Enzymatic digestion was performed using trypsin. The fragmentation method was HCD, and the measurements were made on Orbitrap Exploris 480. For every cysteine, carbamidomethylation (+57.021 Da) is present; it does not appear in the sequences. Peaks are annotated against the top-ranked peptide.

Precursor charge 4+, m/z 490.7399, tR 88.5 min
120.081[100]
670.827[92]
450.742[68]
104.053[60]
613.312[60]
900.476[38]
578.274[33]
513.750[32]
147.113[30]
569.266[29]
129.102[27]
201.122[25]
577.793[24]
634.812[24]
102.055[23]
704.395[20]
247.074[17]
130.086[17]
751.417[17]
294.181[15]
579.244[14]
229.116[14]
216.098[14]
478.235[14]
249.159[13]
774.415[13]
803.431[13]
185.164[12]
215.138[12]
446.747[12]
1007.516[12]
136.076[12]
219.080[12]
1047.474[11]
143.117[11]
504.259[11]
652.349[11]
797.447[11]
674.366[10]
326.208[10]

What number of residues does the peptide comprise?
Residue count: 17.

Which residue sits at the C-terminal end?
The residue is lysine (K).

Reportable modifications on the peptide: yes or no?
No modification to report.

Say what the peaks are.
[(102.055, "E immonium"), (120.081, "F immonium"), (129.102, "y(1)-H2O"), (130.086, "y(1)-NH3"), (147.113, "y(1)"), (201.122, "y(5)+++"), (216.098, "b(2)"), (478.235, "y(8)++"), (513.750, "y(9)++"), (569.266, "y(10)-H2O++"), (578.274, "y(10)++"), (579.244, "b(5)"), (634.812, "y(11)++")]

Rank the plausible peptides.
* TNFDTLLEAGCHFGHLK 99%